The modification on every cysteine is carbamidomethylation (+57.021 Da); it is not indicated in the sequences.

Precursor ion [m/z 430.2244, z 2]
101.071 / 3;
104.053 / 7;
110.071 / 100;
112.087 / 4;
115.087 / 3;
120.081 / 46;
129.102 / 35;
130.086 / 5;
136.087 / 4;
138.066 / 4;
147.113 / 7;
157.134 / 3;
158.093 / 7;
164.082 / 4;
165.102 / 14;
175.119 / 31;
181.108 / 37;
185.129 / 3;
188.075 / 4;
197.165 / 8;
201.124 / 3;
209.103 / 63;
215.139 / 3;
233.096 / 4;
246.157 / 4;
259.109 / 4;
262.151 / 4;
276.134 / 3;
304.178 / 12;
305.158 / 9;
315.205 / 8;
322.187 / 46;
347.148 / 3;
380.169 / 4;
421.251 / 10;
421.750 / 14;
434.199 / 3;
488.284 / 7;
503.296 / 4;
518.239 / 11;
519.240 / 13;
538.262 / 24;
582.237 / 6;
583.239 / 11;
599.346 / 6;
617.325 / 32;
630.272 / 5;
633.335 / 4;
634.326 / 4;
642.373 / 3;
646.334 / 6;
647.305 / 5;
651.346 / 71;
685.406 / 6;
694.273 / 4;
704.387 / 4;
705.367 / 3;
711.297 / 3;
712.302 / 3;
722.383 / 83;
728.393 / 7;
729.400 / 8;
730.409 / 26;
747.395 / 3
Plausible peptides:
* HALSEFR (confidence 98%)
Molecular formula: C38H58N12O11 | Matched intensity: 62% | Backbone bonds with an ion: 5 of 6 | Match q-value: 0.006 | Precursor neutral mass: 858.434 Da | Cleavage: one end was not made by the enzyme | Residues whose order the peaks leave open: S4-E5
Explained peaks: 175.12 = y1 +R, 651.35 = y5, 722.38 = y6 +A, 209.10 = b2 +HA, 322.19 = b3 +L, 538.26 = b5 +SE, 158.09 = y1-NH3, 305.16 = y2-NH3, 434.20 = y3-NH3, 633.34 = y5-H2O, 304.18 = b3-H2O, 181.11 = a2, 157.13 = internal AL-CO, 185.13 = internal AL, 201.12 = internal LS, 110.07 = Imm-H, 112.09 = Imm-R-NH3, 120.08 = Imm-F

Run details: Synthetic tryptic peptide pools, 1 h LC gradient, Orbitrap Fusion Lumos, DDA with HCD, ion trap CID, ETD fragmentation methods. Precursors were fragmented using HCD. Origin: chemical peptide synthesis.